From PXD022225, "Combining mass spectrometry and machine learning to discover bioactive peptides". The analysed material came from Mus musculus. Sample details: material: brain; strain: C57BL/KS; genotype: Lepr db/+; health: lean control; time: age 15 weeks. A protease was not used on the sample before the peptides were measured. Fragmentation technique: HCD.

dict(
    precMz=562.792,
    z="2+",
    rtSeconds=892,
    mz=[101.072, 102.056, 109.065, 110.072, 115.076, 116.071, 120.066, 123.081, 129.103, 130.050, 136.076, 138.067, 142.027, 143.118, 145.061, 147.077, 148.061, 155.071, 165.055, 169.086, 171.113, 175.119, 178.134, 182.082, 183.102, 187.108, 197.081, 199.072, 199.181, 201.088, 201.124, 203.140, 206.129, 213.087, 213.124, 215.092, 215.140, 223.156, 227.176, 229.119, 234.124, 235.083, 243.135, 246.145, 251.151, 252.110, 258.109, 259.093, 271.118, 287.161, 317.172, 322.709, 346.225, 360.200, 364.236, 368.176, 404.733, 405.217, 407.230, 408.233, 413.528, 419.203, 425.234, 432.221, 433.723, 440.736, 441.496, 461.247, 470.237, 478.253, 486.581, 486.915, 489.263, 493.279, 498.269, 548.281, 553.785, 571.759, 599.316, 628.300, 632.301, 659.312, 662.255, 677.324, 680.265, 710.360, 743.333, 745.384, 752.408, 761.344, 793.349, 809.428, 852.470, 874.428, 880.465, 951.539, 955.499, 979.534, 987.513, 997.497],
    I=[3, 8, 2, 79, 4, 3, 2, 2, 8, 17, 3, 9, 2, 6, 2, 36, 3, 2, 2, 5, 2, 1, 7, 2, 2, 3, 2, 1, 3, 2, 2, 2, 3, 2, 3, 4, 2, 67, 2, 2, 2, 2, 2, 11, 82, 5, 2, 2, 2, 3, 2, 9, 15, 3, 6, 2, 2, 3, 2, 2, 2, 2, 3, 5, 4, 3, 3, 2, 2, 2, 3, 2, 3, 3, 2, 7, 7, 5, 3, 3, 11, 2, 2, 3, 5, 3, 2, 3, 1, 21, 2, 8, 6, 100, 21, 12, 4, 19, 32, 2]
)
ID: HLLEAERQE, firm, 99%
Mods: none; Monoisotopic mass: 1123.5622 Da; Intensity explained: 61%; Source protein: ProSAAS (Pcsk1n, Q9QXV0); Protein's organism: Mus musculus; Measured neutral mass: 1123.569 Da
Peak annotations: 148.06 (y1+), 432.22 (y3+), 632.30 (y5+), 761.34 (y6+), 874.43 (y7+), 987.51 (y8+), 251.15 (b2+), 364.24 (b3+), 493.28 (b4+), 425.23 (b7++), 489.26 (b8++), 130.05 (y1-H2O+), 258.11 (y2-H2O+), 259.09 (y2-NH3+), 743.33 (y6-H2O+), 346.23 (b3-H2O+), 223.16 (a2+), 553.79 (prec-H2O++), 199.18 (int(LL-CO)), 201.09 (int(EA)), 215.14 (int(LE-CO)), 227.18 (int(LL)), 243.14 (int(LE)), 101.07 (imm Q), 102.06 (imm E), 110.07 (imm H)